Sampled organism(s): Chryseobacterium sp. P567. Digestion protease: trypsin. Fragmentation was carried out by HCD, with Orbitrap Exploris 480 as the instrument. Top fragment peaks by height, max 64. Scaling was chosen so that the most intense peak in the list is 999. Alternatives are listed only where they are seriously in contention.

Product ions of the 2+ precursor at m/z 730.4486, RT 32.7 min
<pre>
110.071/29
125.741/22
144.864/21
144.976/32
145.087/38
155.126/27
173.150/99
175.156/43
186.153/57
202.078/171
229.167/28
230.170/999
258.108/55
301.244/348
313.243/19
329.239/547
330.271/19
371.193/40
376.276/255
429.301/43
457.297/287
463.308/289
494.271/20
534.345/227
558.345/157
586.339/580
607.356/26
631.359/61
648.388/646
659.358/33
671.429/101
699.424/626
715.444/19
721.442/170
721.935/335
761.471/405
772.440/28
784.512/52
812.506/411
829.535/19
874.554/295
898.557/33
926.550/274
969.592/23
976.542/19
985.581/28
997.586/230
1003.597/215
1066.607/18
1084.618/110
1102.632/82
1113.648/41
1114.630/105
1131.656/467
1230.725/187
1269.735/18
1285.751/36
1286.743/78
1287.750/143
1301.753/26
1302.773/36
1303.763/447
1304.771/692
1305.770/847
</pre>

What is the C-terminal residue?
The residue is lysine (K).

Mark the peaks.
ion	m/z
y1 +K(+229.16)	376.276
y2 +S	463.308
y3 +A	534.345
y4 +N	648.388
y5 +I	761.471
y6 +L	874.554
y7 +E	1003.597
y8 +Q	1131.656
b1 +(+229.16)-V	329.239
b2 +Q	457.297
b3 +E	586.339
b4 +L	699.424
b5 +I	812.506
b6 +N	926.550
b7 +A	997.586
b8 +S	1084.618
y4-NH3	631.359
y7-H2O	985.581
y8-H2O	1113.648
y8-NH3	1114.630
b8-H2O	1066.607
a1	301.244
a2	429.301
a3	558.345
a4	671.429
a5	784.512
a6	898.557
a7	969.592
precursor-H2O^2	721.442
precursor-NH3^2	721.935
int. QE	258.108
int. QEL	371.193
tag ion	230.170

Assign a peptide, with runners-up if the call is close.
(+229.16)-VQELINASK(+229.16) (99%)

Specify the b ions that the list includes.
b1, b2, b3, b4, b5, b6, b7 and b8.

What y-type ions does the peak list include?
y1, y2, y3, y4, y5, y6, y7 and y8.

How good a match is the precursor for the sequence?
m/z (calc) = 730.4479; error = +1.0 ppm.